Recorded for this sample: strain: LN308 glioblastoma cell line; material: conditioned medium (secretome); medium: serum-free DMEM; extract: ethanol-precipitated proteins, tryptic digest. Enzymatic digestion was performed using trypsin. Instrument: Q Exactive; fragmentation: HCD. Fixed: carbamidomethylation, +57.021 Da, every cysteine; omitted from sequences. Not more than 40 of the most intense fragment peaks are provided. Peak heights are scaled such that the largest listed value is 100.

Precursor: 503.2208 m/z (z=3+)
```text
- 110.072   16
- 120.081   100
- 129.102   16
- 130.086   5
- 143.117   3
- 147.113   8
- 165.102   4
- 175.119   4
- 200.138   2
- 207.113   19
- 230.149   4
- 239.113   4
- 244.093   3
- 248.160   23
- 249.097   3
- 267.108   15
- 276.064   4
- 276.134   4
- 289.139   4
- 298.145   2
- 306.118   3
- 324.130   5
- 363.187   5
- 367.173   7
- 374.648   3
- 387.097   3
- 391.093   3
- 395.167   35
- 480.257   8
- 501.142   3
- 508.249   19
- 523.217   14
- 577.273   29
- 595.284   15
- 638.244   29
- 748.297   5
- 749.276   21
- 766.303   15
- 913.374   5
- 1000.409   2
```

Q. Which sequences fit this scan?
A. {"HEGAISFQDCDTK": 0.99}

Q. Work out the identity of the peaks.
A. 120.081 -> imm(F); 395.167 -> b4; 638.244 -> y5; 577.273 -> b6-H2O; 248.160 -> y2; 749.276 -> y6-NH3; 508.249 -> b5; 129.102 -> y1-H2O; 110.072 -> imm(H); 595.284 -> b6; 267.108 -> b2; 766.303 -> y6; 523.217 -> y4; 480.257 -> a5; 147.113 -> y1; 367.173 -> a4; 324.130 -> b3; 130.086 -> y1-NH3; 913.374 -> y7; 363.187 -> y3; 748.297 -> y6-H2O; 276.134 -> internal FQ; 276.064 -> internal DC; 239.113 -> a2; 289.139 -> b6-H2O²⁺; 230.149 -> y2-H2O; 306.118 -> b3-H2O; 249.097 -> b2-H2O; 244.093 -> internal QD; 391.093 -> internal DCD; 374.648 -> y6-H2O²⁺; 298.145 -> b6²⁺; 1000.409 -> y8

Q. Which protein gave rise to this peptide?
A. Signal peptide, CUB and EGF-like domain-containing protein 3 (SCUBE3, Q8IX30), residues 734 to 746.

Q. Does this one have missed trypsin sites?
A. Count: 0.